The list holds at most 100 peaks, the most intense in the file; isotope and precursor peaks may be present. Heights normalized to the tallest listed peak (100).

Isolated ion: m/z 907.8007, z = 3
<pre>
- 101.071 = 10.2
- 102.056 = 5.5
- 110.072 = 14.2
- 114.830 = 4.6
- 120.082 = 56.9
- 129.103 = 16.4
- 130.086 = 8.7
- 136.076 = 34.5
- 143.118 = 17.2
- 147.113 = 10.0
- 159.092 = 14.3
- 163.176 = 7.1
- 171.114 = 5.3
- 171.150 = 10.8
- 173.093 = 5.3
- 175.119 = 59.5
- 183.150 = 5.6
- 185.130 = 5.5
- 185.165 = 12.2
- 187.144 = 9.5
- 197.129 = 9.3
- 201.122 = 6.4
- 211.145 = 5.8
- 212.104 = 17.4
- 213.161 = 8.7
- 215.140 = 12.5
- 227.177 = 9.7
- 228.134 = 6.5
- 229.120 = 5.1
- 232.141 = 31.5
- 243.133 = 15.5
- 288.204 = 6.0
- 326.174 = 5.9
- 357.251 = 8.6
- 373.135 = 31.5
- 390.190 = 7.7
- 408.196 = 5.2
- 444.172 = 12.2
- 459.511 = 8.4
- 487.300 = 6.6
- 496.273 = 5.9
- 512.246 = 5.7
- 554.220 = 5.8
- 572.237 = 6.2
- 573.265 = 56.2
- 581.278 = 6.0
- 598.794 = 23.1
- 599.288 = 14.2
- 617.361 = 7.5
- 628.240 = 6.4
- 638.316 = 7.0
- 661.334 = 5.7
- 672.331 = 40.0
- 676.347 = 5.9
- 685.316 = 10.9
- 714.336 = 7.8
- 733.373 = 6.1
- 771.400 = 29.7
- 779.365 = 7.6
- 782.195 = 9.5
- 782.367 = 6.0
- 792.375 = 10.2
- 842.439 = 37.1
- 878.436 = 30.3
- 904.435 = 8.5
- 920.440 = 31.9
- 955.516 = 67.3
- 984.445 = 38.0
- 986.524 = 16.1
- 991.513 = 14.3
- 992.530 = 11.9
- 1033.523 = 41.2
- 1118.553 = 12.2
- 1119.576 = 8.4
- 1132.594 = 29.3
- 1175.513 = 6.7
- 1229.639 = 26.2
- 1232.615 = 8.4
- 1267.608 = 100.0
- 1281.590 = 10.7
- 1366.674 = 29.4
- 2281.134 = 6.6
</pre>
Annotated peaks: y1 +R 175.119, y2 +G 232.141, y5 +PED 573.265, y6 +V 672.331, y7 +V 771.400, y8 +A 842.439, y9 +L 955.516, b11++ 598.794, b12 +A 1267.608, b13 +V 1366.674, b14++ +V 733.373, b15-NH3++ 782.367, Imm-Q 101.071, Imm-E 102.056, Imm-H 110.072
Suggested sequence: VNAHM(ox)SVQLAEAVVDSVLAVVPEDGR (fairly confident, 90%)
Mods: oxidation on M5
Chemical formula: C116H193N33O40S
Precursor mass error: -0.0 ppm
Intensity explained: 38%
Backbone bonds with an ion: 11 of 25
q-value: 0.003
Protein's organism: Trypanosoma brucei
Precursor neutral mass: 2720.380 Da
Order taken from the database: V1-E11, D15-V17, P22-D24

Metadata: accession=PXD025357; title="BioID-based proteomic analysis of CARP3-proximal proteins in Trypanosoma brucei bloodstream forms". The analysed material came from Trypanosoma brucei. Sample conditions: material: cells; time: bloodstream form. Cleaved with trypsin. Instrument: Q Exactive. Charge deconvolution was applied to those fragments whose charge was readable.